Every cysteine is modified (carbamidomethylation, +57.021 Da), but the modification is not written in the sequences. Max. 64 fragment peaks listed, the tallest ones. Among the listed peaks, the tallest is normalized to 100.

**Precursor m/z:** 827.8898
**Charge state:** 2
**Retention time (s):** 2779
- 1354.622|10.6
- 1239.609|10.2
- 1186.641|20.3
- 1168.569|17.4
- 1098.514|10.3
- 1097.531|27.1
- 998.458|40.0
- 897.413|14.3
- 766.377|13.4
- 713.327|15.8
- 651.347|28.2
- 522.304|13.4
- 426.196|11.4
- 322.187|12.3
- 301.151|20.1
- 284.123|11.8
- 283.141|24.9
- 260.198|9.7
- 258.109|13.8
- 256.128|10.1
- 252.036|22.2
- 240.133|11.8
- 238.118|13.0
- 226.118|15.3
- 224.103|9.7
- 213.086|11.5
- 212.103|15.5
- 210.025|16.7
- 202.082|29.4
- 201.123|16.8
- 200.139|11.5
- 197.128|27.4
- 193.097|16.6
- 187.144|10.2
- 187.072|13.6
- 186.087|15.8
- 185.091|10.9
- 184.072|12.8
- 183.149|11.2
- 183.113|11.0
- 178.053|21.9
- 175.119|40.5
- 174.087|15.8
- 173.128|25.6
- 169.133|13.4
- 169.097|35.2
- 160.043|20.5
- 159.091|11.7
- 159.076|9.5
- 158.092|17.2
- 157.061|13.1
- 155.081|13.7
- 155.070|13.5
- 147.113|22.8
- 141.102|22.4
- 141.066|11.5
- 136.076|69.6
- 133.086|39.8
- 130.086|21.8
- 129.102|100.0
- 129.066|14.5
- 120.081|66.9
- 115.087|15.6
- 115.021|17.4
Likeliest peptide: NSVDAAVTMDETVFR
Posterior probability: 0.99
Competing matches: none
Modified residues: none; Precursor mass error: -1.1 ppm; Measured neutral mass: 1653.765 Da
Annotation:
120.08 → immonium F
158.09 → y1-NH3
174.09 → a2
175.12 → y1
184.07 → b2-H2O
202.08 → b2
258.11 → internal DAA
283.14 → b3-H2O
284.12 → b3-NH3
301.15 → b3
322.19 → y2
522.30 → y4
651.35 → y5
766.38 → y6
897.41 → y7
998.46 → y8
1097.53 → y9
1168.57 → y10
1239.61 → y11
1354.62 → y12

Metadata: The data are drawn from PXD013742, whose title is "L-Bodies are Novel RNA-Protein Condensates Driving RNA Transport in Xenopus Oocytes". Organism of origin: Xenopus laevis. Sample details: material: oocyte lysate, cross-linked, size-exclusion void-volume fractions; time: stage II oocyte. The enzyme used for digestion was trypsin. Measurements were performed with Q Exactive as the instrument.